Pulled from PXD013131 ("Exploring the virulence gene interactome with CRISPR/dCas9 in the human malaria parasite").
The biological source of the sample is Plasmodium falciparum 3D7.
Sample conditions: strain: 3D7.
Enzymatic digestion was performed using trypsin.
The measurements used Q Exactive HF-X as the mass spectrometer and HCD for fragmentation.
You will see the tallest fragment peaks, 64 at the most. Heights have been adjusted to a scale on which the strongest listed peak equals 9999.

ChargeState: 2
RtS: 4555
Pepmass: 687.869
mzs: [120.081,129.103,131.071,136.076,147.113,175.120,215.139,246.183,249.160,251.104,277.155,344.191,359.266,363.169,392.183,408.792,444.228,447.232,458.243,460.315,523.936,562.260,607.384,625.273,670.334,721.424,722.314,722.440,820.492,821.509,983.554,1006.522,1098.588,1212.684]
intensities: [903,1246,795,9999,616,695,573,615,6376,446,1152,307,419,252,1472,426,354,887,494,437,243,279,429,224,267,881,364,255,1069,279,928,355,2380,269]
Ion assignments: 147.113: y1 +K | 246.183: y2 +V | 359.266: y3 +I | 460.315: y4 +T | 607.384: y5 +F | 721.424: y6 +N | 820.492: y7 +V | 983.554: y8 +Y | 1098.588: y9 +D | 277.155: b2 +YL | 392.183: b3 +D | 129.103: y1-H2O | 249.160: a2 | 215.139: int(TI) | 363.169: int(NFT) | 120.081: immonium F | 136.076: immonium Y
Matches:
1) YLDYVNFTIVK - 99%
Mods: none
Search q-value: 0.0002
Protein match: Serine/threonine protein phosphatase UIS2, putative (PF3D7_1464600, Q8IKJ1)
Residues whose order the peaks leave open: Y1-L2